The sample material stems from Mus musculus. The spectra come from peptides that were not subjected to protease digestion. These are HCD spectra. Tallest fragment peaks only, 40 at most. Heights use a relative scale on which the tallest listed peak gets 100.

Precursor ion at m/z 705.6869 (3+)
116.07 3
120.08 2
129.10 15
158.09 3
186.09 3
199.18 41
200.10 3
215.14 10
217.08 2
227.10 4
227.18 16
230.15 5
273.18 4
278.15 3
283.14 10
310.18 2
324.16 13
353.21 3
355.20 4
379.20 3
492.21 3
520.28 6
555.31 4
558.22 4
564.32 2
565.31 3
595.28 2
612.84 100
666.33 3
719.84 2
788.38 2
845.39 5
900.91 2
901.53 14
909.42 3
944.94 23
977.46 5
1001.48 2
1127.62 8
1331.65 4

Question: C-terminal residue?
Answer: Methionine, written M.

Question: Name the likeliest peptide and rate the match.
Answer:
1. LIAQDNEPEKPVADSETKM	0.99

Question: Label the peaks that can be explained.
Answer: 278.15 is y2; 379.20 is y3; 595.28 is y5; 977.46 is y9; 1331.65 is y12; 666.33 is y12++; 845.39 is y15++; 909.42 is y16++; 944.94 is y17++; 1001.48 is y18++; 227.18 is b2; 900.91 is y16-NH3++; 199.18 is a2; 355.20 is PEK internal

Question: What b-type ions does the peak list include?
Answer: b2.

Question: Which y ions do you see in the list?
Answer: y2, y3, y5, y9, y12, y15, y16, y17 and y18.